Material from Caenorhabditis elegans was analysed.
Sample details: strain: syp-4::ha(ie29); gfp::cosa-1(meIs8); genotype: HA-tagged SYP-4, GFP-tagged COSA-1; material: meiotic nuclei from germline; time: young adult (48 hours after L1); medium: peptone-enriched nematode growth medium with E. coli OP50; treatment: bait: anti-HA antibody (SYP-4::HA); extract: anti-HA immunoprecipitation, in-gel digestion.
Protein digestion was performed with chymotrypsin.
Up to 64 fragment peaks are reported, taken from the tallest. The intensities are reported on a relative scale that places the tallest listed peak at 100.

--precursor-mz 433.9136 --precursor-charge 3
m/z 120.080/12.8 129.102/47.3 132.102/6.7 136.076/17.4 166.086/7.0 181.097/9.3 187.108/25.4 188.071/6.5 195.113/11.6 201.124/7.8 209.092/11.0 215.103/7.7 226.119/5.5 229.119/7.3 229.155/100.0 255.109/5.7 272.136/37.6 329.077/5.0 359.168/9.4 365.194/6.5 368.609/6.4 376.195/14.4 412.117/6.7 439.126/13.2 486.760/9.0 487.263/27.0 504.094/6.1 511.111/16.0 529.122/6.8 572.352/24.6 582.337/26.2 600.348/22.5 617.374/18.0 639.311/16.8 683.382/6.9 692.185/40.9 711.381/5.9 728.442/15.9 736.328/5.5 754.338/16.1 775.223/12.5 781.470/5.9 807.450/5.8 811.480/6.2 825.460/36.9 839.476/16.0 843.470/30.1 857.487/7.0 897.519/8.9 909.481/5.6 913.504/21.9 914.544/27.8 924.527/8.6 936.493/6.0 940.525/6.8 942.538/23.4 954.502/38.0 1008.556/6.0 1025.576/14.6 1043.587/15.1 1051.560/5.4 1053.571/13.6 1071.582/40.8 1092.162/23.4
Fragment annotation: y_1 +L 132.102 | y_2 +P 229.155 | b_2 +RD 272.136 | b_3 +S 359.168 | b_4 +K 487.263 | b_5 +L 600.348 | b_6 +K 728.442 | b_7 +D 843.470 | b_8 +V 942.538 | b_9 +E 1071.582 | b_2-NH3 255.109 | b_5-H2O 582.337 | b_7-H2O 825.460 | b_8-H2O 924.527 | b_9-H2O 1053.571 | a_5 572.352 | a_8 914.544 | a_9 1043.587
Peptide matches:
1) RDSKLKDVEPL: confident
Modifications: none
Elemental formula: C56H98N16O19
Monoisotopic mass: 1298.7194 Da
Precursor error: -0.3 ppm
Explained intensity: 45%
Protein: Glucosidase 2 subunit beta (CELE_ZK1307.8, G5EC87)
Protein positions: 161-171
Species: Caenorhabditis elegans
Precursor neutral mass: 1298.719 Da